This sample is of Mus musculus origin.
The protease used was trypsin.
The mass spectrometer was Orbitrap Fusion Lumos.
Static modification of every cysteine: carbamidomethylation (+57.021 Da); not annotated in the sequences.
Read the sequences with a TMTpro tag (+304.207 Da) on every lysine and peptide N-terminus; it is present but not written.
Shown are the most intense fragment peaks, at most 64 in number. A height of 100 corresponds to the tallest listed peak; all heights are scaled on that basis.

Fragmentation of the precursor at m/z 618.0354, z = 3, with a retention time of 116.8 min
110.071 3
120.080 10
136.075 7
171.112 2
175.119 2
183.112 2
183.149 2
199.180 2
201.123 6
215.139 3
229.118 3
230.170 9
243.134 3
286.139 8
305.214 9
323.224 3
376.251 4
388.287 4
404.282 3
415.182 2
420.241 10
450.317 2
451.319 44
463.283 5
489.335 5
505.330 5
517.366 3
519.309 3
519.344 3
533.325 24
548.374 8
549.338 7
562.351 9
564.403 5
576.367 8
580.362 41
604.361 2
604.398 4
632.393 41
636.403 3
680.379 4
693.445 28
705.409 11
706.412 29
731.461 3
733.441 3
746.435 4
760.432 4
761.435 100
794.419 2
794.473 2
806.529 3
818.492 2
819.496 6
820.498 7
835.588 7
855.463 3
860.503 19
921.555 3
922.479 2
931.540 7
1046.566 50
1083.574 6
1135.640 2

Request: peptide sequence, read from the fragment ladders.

For the precursor at m/z 618.0354 in charge state 3+, the neutral mass is 1851.084 Da.

y ladder from the C-terminus, baseline water + proton = 19.018:
y1 451.319: +432.301 = K(+304.21)
y2 580.362: +129.043 = E
y3 693.445: +113.083 = L/I
y4 806.529: +113.084 = L/I
y5 921.555: +115.026 = D
MH+ - last y ion: 930.54 = residues not identified by this step

b series read N-terminus first; origin at a proton (1.007):
b1 420.241: +419.234 = D with the terminal +304.21
b2 533.325: +113.084 = L/I
b3 632.393: +99.068 = V
b4 761.435: +129.042 = E
b5 860.503: +99.068 = V
b6 931.540: +71.037 = A
b7 1046.566: +115.026 = D

With a calculated mass of 1851.085 Da, DLVEVADILEK is the matched peptide. The mass differences alone cannot distinguish L from I.

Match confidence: almost certain, 99%
Labelled peaks:
761.44 → b4
1046.57 → b7
451.32 → y1
580.36 → y2
632.39 → b3
693.45 → y3
533.33 → b2
860.50 → b5
420.24 → b1
305.21 → tag ion
562.35 → y2-H2O
286.14 → int. VAD
931.54 → b6
201.12 → int. VE-CO
505.33 → a2
604.40 → a3
229.12 → int. VE
921.56 → y5
806.53 → y4
733.44 → a4
215.14 → int. LE-CO
243.13 → int. LE
171.11 → int. VA
415.18 → int. EVAD